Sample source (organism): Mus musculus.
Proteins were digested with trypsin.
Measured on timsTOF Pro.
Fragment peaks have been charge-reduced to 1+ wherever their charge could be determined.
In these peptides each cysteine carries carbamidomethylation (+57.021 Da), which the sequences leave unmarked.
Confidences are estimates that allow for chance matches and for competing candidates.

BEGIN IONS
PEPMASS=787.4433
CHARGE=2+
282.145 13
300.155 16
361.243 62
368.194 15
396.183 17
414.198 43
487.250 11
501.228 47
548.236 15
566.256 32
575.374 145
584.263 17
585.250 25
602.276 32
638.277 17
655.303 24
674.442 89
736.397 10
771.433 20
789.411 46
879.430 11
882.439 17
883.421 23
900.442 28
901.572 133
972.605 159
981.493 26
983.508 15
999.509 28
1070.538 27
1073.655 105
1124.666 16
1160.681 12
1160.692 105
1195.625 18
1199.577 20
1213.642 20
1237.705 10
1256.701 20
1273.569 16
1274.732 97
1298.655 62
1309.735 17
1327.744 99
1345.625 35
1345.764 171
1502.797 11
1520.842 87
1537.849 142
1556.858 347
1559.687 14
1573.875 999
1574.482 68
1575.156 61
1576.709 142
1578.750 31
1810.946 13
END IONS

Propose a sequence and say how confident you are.
EVANSTANLVK[hydroxyisobutyryl]TIK
Probability correct: 90%

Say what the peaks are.
361.243: y3
575.374: y4
674.442: y5
901.572: y7
972.605: y8
1073.655: y9
1160.692: y10
1274.732: y11
1345.764: y12
300.155: b3
414.198: b4
501.228: b5
602.276: b6
900.442: b9
999.509: b10
1213.642: b11
1327.744: y12-18
282.145: b3-18
396.183: b4-18
584.263: b6-18
585.250: b6-17
655.303: b7-18
883.421: b9-17
981.493: b10-18
1195.625: b11-18
1573.875: p

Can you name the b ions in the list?
b3, b4, b5, b6, b9, b10 and b11.

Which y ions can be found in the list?
y3, y4, y5, y7, y8, y9, y10, y11 and y12.